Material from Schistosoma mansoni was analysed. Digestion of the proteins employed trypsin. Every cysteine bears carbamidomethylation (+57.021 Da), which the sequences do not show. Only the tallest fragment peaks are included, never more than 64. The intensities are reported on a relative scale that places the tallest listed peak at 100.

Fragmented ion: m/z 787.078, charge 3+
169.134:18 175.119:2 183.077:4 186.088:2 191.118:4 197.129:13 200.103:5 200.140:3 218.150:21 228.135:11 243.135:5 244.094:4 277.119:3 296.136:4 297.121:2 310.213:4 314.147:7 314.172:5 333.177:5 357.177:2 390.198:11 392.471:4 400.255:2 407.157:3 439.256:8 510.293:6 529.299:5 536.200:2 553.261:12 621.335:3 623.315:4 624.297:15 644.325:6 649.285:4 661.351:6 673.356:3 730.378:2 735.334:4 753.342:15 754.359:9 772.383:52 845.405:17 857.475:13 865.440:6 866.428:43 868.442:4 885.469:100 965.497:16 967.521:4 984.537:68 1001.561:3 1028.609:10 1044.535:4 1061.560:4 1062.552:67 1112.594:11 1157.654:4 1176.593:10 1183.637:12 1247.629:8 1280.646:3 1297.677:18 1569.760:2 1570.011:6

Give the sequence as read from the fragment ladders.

Precursor at m/z 787.078 and 3+, hence neutral mass 2358.212 Da.

Stepping through the y ions from the C-terminus, beginning from water plus a proton (19.018):
y2 218.150: +199.132 = a gap that may be A + K (this step gives no order)
y3 333.177: +115.027 = a mass that would fit D
y4 390.198: +57.021 = G
y5 553.261: +163.063 = Y
y6 624.297: +71.036 = A
y7 753.342: +129.045 = E
y8 866.428: +113.086 = L/I
y9 965.497: +99.069 = V
y10 1062.552: +97.055 = P
y11 1176.593: +114.041 = N
y12 1247.629: +71.036 = A
Gap from the last y ion to MH+: 1111.59 = residues left unassigned

The b-ion series, read from the N-terminus, with a start of 1.007 (one proton):
b? 400.255: +399.248 = residues left unassigned
b? 529.299: +129.044 = E
b? 644.325: +115.026 = D
b? 772.383: +128.058 = Q
b? 885.469: +113.086 = L/I
b? 984.537: +99.068 = V
b? 1112.594: +128.057 = Q
b? 1183.637: +71.043 = A
b? 1297.677: +114.040 = N

So far the sequence reads [399.248 Da]EDQLVQANPVLEAYG[115.027 Da][199.132 Da], with masses in place of the unread parts. Leu and Ile weigh the same, so both are written L.

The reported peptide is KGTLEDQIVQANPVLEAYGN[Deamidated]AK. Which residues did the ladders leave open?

KGTL weighs 399.248, for the gap of 399.248.
N[Deamidated] weighs 115.027, for the gap of 115.027.
AK weighs 199.132, for the gap of 199.132.
Total: 2358.207 Da calculated, 2358.212 Da from the precursor.

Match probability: 99%
Fragment matches: b8 885.469; b9 984.537; y10 1062.552; b7 772.383; y8 866.428; y2 218.150; b12 1297.677; PV-CO internal 169.134; y9 965.497; y6 624.297; y7 753.342; PV internal 197.129; a8 857.475; b11 1183.637; y5 553.261; y4 390.198; b10 1112.594; VQ internal 228.135; y11 1176.593; PVLE internal 439.256; y12 1247.629; QAN internal 314.147; PVLEA internal 510.293; b6 644.325; b5 529.299; LEA internal 314.172; QA internal 200.103; y3 333.177; LE internal 243.135; DQ internal 244.094; y7-H2O 735.334; y10-H2O 1044.535; b8-NH3 868.442; PVL internal 310.213; PVLEAY internal 673.356; b12-NH3 1280.646; y2-H2O 200.140; AYGN[Deamidated] internal 407.157; AN internal 186.088; DQI internal 357.177; b4 400.255